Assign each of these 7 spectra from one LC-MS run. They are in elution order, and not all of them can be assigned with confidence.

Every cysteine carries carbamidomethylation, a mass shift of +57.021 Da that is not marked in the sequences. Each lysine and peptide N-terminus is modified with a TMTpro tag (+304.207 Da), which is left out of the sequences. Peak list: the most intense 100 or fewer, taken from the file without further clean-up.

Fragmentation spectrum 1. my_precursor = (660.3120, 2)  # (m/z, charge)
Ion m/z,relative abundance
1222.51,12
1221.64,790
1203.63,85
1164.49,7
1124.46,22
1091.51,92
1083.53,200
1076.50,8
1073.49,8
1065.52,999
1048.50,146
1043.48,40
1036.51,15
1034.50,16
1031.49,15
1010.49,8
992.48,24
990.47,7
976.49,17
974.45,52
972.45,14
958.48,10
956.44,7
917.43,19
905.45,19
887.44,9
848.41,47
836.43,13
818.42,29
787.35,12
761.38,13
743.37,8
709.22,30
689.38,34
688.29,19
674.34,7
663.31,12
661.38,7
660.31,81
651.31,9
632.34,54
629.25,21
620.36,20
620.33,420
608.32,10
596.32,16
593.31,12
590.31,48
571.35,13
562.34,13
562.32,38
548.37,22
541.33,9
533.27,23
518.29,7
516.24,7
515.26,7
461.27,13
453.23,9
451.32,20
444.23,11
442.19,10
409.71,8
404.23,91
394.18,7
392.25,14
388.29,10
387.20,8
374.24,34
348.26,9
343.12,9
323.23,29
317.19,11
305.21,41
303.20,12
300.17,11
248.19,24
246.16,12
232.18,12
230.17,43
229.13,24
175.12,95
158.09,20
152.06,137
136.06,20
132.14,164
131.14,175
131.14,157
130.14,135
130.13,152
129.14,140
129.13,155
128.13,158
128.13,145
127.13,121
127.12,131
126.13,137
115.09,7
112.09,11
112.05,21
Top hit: S[Phospho]SEVESAAR (more likely than not, 75%) or SS[Phospho]EVESAAR (less likely, 15%)
The site of the modification is ambiguous.
Ions assigned for the first candidate:
- reporter ion, 131.14
- reporter ion, 132.14
- reporter ion, 128.13
- reporter ion, 131.14
- reporter ion, 129.13
- reporter ion, 130.13
- reporter ion, 128.13
- reporter ion, 129.14
- reporter ion, 126.13
- reporter ion, 130.14
- reporter ion, 127.12
- reporter ion, 127.13
- y1, 175.12
- y4, 404.23
- prec++, 660.31
- y6, 632.34
- b3-H3PO4, 590.31
- y8, 848.41
- tag ion, 305.21
- b4-H3PO4, 689.38
- b5-H3PO4, 818.42
- y2-NH3, 229.13
- y5, 533.27
- y1-NH3, 158.09
- b3, 688.29
- b6-H3PO4, 905.45
- b7-H3PO4, 976.49
- b2-H3PO4, 461.27
- y7, 761.38
- y2, 246.16
- b4, 787.35
- y3, 317.19
- y3-NH3, 300.17
- imm. R-NH3, 112.09
- prec-H2O++, 651.31
- y4-NH3, 387.20
- y7-H2O, 743.37
- y5-NH3, 516.24
- y5-H2O, 515.26

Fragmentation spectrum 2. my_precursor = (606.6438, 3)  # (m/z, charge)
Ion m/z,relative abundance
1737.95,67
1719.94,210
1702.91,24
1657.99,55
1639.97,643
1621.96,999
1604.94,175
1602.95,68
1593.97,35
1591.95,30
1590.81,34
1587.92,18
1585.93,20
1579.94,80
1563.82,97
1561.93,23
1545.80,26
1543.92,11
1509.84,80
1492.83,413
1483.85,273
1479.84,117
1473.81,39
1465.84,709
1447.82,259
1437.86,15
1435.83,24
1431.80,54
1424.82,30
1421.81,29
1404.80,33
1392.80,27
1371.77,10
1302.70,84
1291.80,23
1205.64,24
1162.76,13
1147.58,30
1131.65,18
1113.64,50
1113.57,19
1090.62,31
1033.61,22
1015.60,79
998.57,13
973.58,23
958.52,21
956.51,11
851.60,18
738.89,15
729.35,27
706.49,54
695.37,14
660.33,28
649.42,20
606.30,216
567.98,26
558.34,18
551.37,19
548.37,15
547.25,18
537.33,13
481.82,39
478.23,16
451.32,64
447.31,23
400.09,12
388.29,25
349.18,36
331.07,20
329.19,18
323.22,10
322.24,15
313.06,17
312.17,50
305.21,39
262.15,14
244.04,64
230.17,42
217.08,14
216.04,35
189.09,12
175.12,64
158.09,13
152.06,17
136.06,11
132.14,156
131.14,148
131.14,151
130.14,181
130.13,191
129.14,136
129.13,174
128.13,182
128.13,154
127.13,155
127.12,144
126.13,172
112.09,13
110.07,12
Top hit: KRS[Phospho]IS[Phospho]ESSR (highly likely, 90%)
Modified residues: phosphorylation on S3 and phosphorylation on S5 | Elemental formula: C57[13C]14H128N18[15N]4O28P2
Ions assigned:
- reporter ion, 130.13
- reporter ion, 128.13
- reporter ion, 130.14
- reporter ion, 129.13
- reporter ion, 126.13
- reporter ion, 132.14
- reporter ion, 127.13
- reporter ion, 128.13
- reporter ion, 131.14
- reporter ion, 131.14
- reporter ion, 127.12
- reporter ion, 129.14
- y1, 175.12
- b3-H3PO4++, 481.82
- tag ion, 305.21
- y3, 349.18
- y6-H3PO4, 660.33
- b2++, 447.31
- y5-H3PO4, 547.25
- y4, 478.23
- y2, 262.15
- imm. R-NH3, 112.09
- y1-NH3, 158.09
- b6-H3PO4, 1371.77

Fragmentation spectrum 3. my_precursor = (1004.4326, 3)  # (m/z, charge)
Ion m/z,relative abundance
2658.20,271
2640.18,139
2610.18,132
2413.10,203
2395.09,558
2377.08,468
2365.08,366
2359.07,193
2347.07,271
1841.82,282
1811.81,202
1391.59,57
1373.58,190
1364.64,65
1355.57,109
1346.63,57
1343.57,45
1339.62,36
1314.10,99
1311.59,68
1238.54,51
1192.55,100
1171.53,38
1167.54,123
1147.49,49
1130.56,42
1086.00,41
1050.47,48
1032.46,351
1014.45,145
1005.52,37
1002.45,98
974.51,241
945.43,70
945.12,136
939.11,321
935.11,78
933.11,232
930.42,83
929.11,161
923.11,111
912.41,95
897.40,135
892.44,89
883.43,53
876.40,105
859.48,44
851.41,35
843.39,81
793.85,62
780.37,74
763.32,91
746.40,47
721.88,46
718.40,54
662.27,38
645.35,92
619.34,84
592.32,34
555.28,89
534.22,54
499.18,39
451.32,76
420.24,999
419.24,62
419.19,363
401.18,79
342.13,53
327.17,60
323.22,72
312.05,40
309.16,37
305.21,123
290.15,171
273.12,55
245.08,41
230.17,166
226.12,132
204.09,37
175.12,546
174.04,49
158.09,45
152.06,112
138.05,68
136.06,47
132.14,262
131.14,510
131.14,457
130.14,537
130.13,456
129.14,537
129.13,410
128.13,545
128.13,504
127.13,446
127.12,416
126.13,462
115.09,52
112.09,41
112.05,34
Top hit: DPQTLDS[Phospho]SVGRPEDSS[Phospho]LTQDEDR (about even, 55%) or DPQTLDSS[Phospho]VGRPEDSS[Phospho]LTQDEDR (about even, 40%)
The site of the modification is ambiguous.
Ions assigned for the first candidate:
- b1, 420.24
- y1, 175.12
- reporter ion, 128.13
- reporter ion, 130.14
- reporter ion, 129.14
- reporter ion, 131.14
- reporter ion, 128.13
- reporter ion, 126.13
- reporter ion, 131.14
- reporter ion, 130.13
- reporter ion, 127.13
- reporter ion, 127.12
- reporter ion, 129.13
- y3, 419.19
- y9-H3PO4, 1032.46
- reporter ion, 132.14
- b6, 974.51
- y12-H3PO4, 1373.58
- y2, 290.15
- tag ion, 305.21
- y7, 876.40
- b3, 645.35
- y6, 763.32
- b14-H3PO4++, 892.44
- PQTLD internal, 555.28
- y15-H3PO4++, 843.39
- y3-H2O, 401.18
- y8-H3PO4, 945.43
- y14-H3PO4++, 793.85
- PQT internal, 327.17
- y2-NH3, 273.12
- a4, 718.40
- y4, 534.22
- PED internal, 342.13
- y10-H3PO4, 1147.49
- b4, 746.40
- b11-H3PO4++, 721.88
- y1-NH3, 158.09
- b5, 859.48
- b8-H3PO4, 1130.56
- imm. R-NH3, 112.09
- y5, 662.27
- PQT-H2O internal, 309.16

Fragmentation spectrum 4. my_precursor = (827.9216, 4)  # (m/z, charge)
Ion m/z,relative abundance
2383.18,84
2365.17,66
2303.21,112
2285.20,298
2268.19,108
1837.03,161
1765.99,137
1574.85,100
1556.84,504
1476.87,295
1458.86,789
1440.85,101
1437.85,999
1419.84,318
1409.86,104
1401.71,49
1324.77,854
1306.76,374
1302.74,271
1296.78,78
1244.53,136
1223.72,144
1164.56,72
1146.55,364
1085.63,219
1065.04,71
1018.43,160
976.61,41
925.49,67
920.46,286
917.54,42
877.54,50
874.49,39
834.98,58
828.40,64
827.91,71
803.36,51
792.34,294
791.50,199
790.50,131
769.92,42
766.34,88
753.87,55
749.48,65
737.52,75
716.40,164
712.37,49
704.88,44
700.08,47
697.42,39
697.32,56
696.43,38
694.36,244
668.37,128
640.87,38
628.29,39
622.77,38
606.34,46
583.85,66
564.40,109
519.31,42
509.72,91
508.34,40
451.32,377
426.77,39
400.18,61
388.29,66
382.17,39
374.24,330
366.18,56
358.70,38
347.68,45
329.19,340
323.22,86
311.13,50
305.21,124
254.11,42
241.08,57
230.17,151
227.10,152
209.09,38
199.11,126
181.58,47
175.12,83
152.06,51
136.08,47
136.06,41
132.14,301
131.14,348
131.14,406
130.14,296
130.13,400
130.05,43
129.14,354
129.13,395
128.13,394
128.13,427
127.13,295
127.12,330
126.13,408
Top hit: KDVSQGTLPSSGAVEPEPEPQGT[Phospho]PGR (almost certain, 99%)
Modified residues: phosphorylation on T23 | Elemental formula: C126[13C]14H229N34[15N]4O51P
Ions assigned:
- b8, 1437.85
- b7, 1324.77
- reporter ion, 128.13
- reporter ion, 126.13
- reporter ion, 131.14
- reporter ion, 130.13
- reporter ion, 129.13
- reporter ion, 128.13
- b7-H2O, 1306.76
- y11-H3PO4, 1146.55
- reporter ion, 129.14
- reporter ion, 131.14
- y3, 329.19
- reporter ion, 127.12
- b8-H2O, 1419.84
- reporter ion, 132.14
- reporter ion, 130.14
- reporter ion, 127.13
- y7, 792.34
- y9-H3PO4, 920.46
- y7-H3PO4, 694.36
- b13, 1837.03
- y9, 1018.43
- EP internal, 227.10
- b6, 1223.72
- b12, 1765.99
- y11, 1244.53
- EP-CO internal, 199.11
- tag ion, 305.21
- a8, 1409.86
- y9++, 509.72
- y1, 175.12
- a7, 1296.78
- b1, 737.52
- b5++, 583.85
- PSSGA internal, 400.18
- y7-H3PO4++, 347.68
- b12-H2O++, 874.49
- b2++, 426.77
- y11++, 622.77
- EP-H2O internal, 209.09

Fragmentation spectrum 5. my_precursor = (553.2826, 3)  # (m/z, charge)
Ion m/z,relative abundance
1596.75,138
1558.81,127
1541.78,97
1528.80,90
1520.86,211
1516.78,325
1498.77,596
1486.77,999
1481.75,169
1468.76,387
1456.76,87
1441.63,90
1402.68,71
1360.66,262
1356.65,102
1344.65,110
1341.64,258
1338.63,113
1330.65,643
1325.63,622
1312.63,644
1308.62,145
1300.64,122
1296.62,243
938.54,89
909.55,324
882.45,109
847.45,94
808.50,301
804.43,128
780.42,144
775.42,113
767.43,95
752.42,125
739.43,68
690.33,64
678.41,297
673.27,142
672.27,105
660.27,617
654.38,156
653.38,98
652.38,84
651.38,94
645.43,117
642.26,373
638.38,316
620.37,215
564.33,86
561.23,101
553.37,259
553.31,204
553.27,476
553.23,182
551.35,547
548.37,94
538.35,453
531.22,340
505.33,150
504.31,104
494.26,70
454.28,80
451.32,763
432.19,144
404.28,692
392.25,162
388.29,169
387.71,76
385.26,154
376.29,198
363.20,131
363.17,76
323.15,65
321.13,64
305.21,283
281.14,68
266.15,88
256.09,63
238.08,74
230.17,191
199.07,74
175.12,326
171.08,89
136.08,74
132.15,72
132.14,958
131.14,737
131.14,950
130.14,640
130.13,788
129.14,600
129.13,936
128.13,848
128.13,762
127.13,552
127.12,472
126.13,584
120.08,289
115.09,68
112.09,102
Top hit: VFSEDGT[Phospho]SK (almost certain, 98%)
Modified residues: phosphorylation on T7 | Elemental formula: C57[13C]14H115N12[15N]4O26P
Ions assigned:
- reporter ion, 132.14
- reporter ion, 131.14
- reporter ion, 129.13
- reporter ion, 128.13
- reporter ion, 130.13
- y1, 451.32
- reporter ion, 128.13
- reporter ion, 131.14
- b1, 404.28
- reporter ion, 130.14
- reporter ion, 129.14
- reporter ion, 126.13
- reporter ion, 127.13
- b2, 551.35
- reporter ion, 127.12
- y2, 538.35
- b3, 638.38
- y4-H3PO4, 678.41
- imm. F, 120.08
- tag ion, 305.21
- b3-H2O, 620.37
- a1, 376.29
- b5, 882.45
- b4, 767.43
- reporter ion, 132.15
- a4, 739.43

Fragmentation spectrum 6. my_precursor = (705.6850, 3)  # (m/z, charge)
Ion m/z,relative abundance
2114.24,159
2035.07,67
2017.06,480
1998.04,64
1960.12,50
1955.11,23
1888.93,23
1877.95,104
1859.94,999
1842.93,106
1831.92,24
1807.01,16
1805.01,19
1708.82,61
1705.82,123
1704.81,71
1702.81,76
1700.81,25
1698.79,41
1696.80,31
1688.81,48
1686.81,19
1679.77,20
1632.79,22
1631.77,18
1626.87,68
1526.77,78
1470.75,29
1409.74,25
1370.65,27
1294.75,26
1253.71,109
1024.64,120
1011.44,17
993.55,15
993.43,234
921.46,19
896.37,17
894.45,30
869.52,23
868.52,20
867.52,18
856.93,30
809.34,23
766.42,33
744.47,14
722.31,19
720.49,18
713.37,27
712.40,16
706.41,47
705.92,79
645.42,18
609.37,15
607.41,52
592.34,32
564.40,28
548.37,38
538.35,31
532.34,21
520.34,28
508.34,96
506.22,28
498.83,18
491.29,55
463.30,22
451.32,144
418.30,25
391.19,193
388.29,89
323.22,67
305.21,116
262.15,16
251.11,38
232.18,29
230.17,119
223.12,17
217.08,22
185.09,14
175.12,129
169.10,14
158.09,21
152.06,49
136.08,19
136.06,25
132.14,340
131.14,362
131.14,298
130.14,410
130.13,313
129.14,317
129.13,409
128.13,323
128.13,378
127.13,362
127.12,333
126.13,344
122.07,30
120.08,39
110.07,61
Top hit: WTKPSSFS[Phospho]DSER (more likely than not, 75%) or WTKPSS[Phospho]FSDSER (less likely, 25%)
The site of the modification is ambiguous.
Ions assigned for the first candidate:
- reporter ion, 130.14
- reporter ion, 129.13
- reporter ion, 128.13
- reporter ion, 127.13
- reporter ion, 131.14
- reporter ion, 126.13
- reporter ion, 132.14
- reporter ion, 127.12
- reporter ion, 128.13
- reporter ion, 129.14
- reporter ion, 130.13
- reporter ion, 131.14
- y9-H3PO4, 993.43
- y3, 391.19
- y1, 175.12
- b3, 1024.64
- tag ion, 305.21
- y11-H3PO4, 1526.77
- b9-H3PO4, 1626.87
- b1, 491.29
- imm. F, 120.08
- b2, 592.34
- y4, 506.22
- y10-H3PO4++, 713.37
- y7-H3PO4, 809.34
- a1, 463.30
- y1-NH3, 158.09
- y6-H3PO4, 722.31
- y8-H3PO4, 896.37

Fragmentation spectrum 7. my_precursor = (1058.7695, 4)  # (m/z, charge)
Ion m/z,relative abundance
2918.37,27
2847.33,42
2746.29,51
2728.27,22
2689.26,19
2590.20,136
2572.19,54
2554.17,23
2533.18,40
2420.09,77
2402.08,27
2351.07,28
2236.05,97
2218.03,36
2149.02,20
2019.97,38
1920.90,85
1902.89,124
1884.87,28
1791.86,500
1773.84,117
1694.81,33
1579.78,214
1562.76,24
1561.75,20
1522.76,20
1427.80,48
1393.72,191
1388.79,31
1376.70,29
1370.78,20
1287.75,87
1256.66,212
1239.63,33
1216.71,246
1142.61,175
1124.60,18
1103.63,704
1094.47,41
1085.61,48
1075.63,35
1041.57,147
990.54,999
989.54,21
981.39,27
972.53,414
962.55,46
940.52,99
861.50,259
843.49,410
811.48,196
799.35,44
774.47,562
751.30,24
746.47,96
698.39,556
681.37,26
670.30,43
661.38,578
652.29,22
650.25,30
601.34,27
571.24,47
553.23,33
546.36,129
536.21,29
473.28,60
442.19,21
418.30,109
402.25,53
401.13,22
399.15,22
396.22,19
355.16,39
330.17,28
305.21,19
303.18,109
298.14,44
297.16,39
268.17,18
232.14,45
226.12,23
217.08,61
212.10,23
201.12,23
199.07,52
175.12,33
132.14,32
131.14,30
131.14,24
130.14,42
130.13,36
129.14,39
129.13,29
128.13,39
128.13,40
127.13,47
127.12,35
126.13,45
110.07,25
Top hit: LQDISELLATGVGLS[Phospho]DSEVEPDGEHNTTELPQAVAGR (highly likely, 90%) or LQDISELLATGVGLSDS[Phospho]EVEPDGEHNTTELPQAVAGR (less likely, 10%)
The site of the modification is ambiguous.
Modified residues: phosphorylation on S15 | Elemental formula: C170[13C]7H289N46[15N]2O69P
Ions assigned for the first candidate:
- b6, 990.54
- b7, 1103.63
- b3, 661.38
- b4, 774.47
- y7, 698.39
- y17, 1791.86
- b6-H2O, 972.53
- b5-H2O, 843.49
- b5, 861.50
- b8, 1216.71
- y15, 1579.78
- y12, 1256.66
- y8, 811.48
- y13, 1393.72
- y11, 1142.61
- y10, 1041.57
- y25-H3PO4, 2590.20
- b2, 546.36
- y18-H2O, 1902.89
- y17-H2O, 1773.84
- y3, 303.18
- b1, 418.30
- y9, 940.52
- y21, 2236.05
- a4, 746.47
- b9, 1287.75
- y18, 1920.90
- y23-H3PO4, 2420.09
- SE internal, 217.08
- y5, 473.28
- y4, 402.25
- SE-H2O internal, 199.07
- y27-H3PO4, 2746.29
- b7-H2O, 1085.61
- b11-H2O, 1427.80
- reporter ion, 127.13
- a6, 962.55
- reporter ion, 126.13
- y2, 232.14
- y28-H3PO4, 2847.33
- reporter ion, 130.14
- reporter ion, 128.13
- y24-H3PO4, 2533.18
- PQA internal, 297.16
- reporter ion, 128.13
- reporter ion, 129.14
- y19, 2019.97
- reporter ion, 130.13
- y21-H2O, 2218.03
- reporter ion, 127.12
- a7, 1075.63
- y16, 1694.81
- y1, 175.12
- y12-NH3, 1239.63
- reporter ion, 132.14
- b10, 1388.79
- reporter ion, 131.14
- PDGEHN internal, 650.25
- PDGEH internal, 536.21
- y13-NH3, 1376.70
- reporter ion, 129.13
- y22, 2351.07
- ISE internal, 330.17
- y29-H3PO4, 2918.37
- y6, 601.34
- y7-NH3, 681.37
- imm. H, 110.07
- y15-NH3, 1562.76
- reporter ion, 131.14
- PQ internal, 226.12
- IS internal, 201.12
- EPDG internal, 399.15
- y20, 2149.02
- b10-H2O, 1370.78
- y14, 1522.76
- PQAV internal, 396.22
- tag ion, 305.21
- y26-H3PO4, 2689.26
- y11-H2O, 1124.60

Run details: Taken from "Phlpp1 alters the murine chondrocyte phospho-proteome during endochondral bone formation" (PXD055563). Biological source: Mus musculus. Experimental condition: material: chondrocytes; extract: phosphopeptide enriched (Fe-NTA); fraction: 10. enzyme=trypsin. Data were collected on Orbitrap Fusion Lumos.